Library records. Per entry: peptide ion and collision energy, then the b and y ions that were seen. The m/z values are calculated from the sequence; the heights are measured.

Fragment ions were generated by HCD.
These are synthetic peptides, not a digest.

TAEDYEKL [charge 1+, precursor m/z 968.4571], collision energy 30
[
173.092  44 = b2
260.197  94 = y2
302.135  26 = b3
389.239  34 = y3
417.162  100 = b4
552.303  41 = y4
580.225  40 = b5
667.330  33 = y5
709.268  23 = b6
796.372  24 = y6
]

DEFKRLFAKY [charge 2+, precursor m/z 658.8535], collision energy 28
[
182.081  9 = y1
245.077  8 = b2
310.176  17 = y2
381.213  7 = y3
504.269  4 = b8^2+
536.819  17 = y8^2+
568.317  100 = b9^2+
601.340  13 = y9^2+
676.341  4 = b5
789.425  4 = b6
797.467  6 = y6
925.562  5 = y7
936.494  13 = b7
1007.531  28 = b8
1072.630  3 = y8
1135.626  2 = b9
]

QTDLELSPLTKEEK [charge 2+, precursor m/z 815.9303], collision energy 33
[
147.113  25 = y1
230.114  29 = b2
276.155  21 = y2
345.140  32 = b3
405.198  14 = y3
422.742  7 = y7^2+
458.225  18 = b4
533.293  25 = y4
587.267  14 = b5
634.341  32 = y5
643.864  7 = y11^2+
701.377  7 = y12^2+
751.901  7 = y13^2+
844.477  100 = y7
931.509  93 = y8
1044.594  61 = y9
1173.636  43 = y10
1286.720  11 = y11
1401.747  21 = y12
1502.795  7 = y13
]

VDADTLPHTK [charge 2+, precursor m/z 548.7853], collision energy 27
[
147.113  7 = y1
215.103  84 = b2
248.160  12 = y2
286.140  17 = b3
348.706  3 = y6^2+
385.219  7 = y3
401.167  14 = b4
406.219  4 = y7^2+
441.738  34 = y8^2+
482.272  100 = y4
499.251  28 = y9^2+
502.214  7 = b5
595.356  19 = y5
615.298  10 = b6
696.404  43 = y6
811.431  46 = y7
849.410  5 = b8
882.468  87 = y8
950.458  4 = b9
997.495  54 = y9
]

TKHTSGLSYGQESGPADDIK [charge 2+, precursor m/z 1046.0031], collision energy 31
[
147.113  6 = y1
230.150  13 = b2
260.197  39 = y2
367.209  13 = b3
375.224  13 = y3
468.257  13 = b4
490.251  3 = y4
555.289  3 = b5
658.341  13 = y6
715.362  19 = y7
725.394  16 = b7
802.394  23 = y8
812.426  13 = b8
916.408  39 = b18^2+
931.437  100 = y9
972.950  16 = b19^2+
975.489  13 = b9
995.479  3 = y19^2+
1116.517  23 = y11
1279.580  10 = y12
1289.612  3 = b12
1366.612  16 = y13
1536.718  6 = y15
1623.750  10 = y16
1724.797  6 = y17
]

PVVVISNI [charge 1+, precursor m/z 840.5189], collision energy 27
[
197.128  23 = b2
246.145  4 = y2
296.197  69 = b3
333.177  7 = y3
395.265  100 = b4
446.261  4 = y4
508.349  39 = b5
545.329  6 = y5
595.381  15 = b6
644.398  2 = y6
709.424  6 = b7
]

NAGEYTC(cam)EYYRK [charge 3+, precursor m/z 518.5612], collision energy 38
[
147.113  19 = y1
186.087  37 = b2
243.109  4 = b3
303.214  27 = y2
315.174  10 = y4^2+
459.711  37 = y6^2+
466.277  62 = y3
510.234  46 = y7^2+
591.766  19 = y8^2+
629.341  100 = y4
656.287  6 = y9^2+
684.798  10 = y10^2+
758.383  90 = y5
918.414  100 = y6
1019.461  87 = y7
1182.525  23 = y8
]